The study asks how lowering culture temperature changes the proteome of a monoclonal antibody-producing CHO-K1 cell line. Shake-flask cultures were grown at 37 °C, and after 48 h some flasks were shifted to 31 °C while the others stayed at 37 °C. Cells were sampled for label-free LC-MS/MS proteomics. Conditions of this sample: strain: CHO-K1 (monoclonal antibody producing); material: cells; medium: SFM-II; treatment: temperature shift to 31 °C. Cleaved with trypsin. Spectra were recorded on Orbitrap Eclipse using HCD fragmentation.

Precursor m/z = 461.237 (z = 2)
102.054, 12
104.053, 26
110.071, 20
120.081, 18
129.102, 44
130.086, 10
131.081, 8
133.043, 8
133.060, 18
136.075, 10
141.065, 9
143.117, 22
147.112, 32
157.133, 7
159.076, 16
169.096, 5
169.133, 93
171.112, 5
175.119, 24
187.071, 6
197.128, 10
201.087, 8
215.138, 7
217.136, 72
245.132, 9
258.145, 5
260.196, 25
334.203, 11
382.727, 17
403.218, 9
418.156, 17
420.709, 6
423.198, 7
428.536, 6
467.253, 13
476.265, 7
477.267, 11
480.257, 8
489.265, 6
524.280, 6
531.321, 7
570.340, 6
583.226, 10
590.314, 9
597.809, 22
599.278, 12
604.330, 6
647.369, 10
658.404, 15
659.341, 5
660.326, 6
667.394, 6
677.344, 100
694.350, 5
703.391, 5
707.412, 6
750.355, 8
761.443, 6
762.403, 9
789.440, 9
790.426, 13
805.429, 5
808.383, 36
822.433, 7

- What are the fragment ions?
  677.344 y6 | 217.136 a2 | 129.102 y1-H2O | 808.383 y7 | 147.112 y1 | 104.053 immonium M | 260.196 y2 | 418.156 int STND | 130.086 y1-NH3 | 590.314 y5 | 245.132 b2 | 489.265 y4

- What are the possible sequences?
  LMSTNDLK
Confidence: 99%

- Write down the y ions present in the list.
  y1, y2, y4, y5, y6 and y7.